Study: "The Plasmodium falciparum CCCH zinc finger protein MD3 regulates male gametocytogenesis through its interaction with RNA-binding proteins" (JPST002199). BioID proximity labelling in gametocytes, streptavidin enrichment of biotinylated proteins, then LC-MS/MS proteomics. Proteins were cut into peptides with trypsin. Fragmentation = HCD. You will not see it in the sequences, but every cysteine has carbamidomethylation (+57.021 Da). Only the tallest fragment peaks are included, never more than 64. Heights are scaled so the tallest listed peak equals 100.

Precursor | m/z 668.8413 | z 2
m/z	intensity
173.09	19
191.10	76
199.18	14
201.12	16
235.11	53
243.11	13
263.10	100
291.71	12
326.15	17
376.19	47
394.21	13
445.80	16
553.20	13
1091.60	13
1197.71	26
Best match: DFLLSQNQTVTA
Confidence in the match: very likely, 90%
Modified residues: none
Formula: C58H93N15O21
Error: +0.7 ppm
Share of listed intensity explained: 72%
Cleavages seen: 3 of 11
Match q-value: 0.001
Neutral mass: 1335.668 Da
Order not fixed by the main ion series: D1-F2, L4-V10, T11-A12
Peak labels:
173.09,y2-H2O+
191.10,y2+
201.12,internal LS
235.11,a2+
243.11,internal QN
263.10,b2+
376.19,b3+